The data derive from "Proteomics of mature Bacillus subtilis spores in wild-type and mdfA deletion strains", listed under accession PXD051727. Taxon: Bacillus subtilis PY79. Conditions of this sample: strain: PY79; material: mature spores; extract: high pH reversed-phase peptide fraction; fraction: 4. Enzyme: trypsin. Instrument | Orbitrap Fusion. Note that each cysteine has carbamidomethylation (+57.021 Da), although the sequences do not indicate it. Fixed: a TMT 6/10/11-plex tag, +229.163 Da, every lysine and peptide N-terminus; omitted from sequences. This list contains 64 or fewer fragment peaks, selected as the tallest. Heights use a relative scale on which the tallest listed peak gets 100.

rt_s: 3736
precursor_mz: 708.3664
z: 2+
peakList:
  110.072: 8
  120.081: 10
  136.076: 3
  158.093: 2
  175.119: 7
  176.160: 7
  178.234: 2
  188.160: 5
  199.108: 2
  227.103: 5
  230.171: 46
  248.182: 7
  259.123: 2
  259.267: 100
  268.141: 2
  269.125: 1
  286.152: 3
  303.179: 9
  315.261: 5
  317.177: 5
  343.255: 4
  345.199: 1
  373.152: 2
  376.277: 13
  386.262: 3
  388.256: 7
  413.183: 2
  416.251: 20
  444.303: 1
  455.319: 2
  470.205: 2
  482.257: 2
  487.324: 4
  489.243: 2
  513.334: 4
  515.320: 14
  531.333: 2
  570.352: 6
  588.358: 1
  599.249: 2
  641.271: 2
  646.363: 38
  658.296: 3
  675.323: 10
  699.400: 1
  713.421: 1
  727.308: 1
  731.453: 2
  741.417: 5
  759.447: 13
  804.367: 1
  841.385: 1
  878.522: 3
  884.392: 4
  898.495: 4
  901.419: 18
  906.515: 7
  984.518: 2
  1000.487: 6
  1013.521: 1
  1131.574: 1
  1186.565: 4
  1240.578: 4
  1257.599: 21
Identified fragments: 175.119 (y1); 303.179 (y2); 489.243 (y4); 675.323 (y5); 804.367 (y6); 901.419 (y7); 1000.487 (y8); 416.251 (b1); 515.320 (b2); 741.417 (b4); 984.518 (b6); 158.093 (y1-NH3); 286.152 (y2-NH3); 658.296 (y5-NH3); 884.392 (y7-NH3); 388.256 (a1); 487.324 (a2); 713.421 (a4); 373.152 (int EWG); 413.183 (int PEW); 470.205 (int PEWG); 599.249 (int PEWGE); 727.308 (int PEWGEQ); 230.171 (whole tag)
Sequence: WVPEWGEQR
Estimated confidence: secure, 99%
Close rivals: none found
Formula: C63[13C]4H95N16[15N]O17 | Error: -1.0 ppm | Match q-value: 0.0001 | Species: Bacillus subtilis | Order not fixed by the main ion series: none